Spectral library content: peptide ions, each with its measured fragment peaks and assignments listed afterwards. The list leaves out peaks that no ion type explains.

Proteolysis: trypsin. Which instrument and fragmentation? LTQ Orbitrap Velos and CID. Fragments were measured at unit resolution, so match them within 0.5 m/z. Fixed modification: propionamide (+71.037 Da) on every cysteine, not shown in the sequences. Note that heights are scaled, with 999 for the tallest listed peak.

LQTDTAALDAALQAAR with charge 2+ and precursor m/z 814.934
317.12 133 y3
445.22 259 y4
558.41 373 y5
612.37 143 b6-H2O or y6-NH3
629.41 420 y6
630.37 225 b6
683.48 182 y7-NH3 or b7-H2O
685.60 245 y14-H2O++
700.45 890 y7
758.58 97 y15++
797.47 497 b8-NH3 or y8-H2O
805.88 300 prec-H2O++
911.51 113 b9-H2O or y9-NH3
928.58 750 y9
929.52 298 b9
982.67 107 y10-NH3 or b10-H2O
999.57 999 y10
1053.59 131 b11-H2O or y11-NH3
1070.70 351 y11
1071.59 253 b11
1072.59 83 b11 13C
1166.68 99 b12-H2O
1171.70 211 y12
1184.63 195 b12
1286.75 228 y13
1287.72 93 y13 13C
1312.69 210 b13
1383.81 139 b14
1387.71 608 y14
1388.86 158 y14 13C
1454.76 156 b15
Est. probability: 99%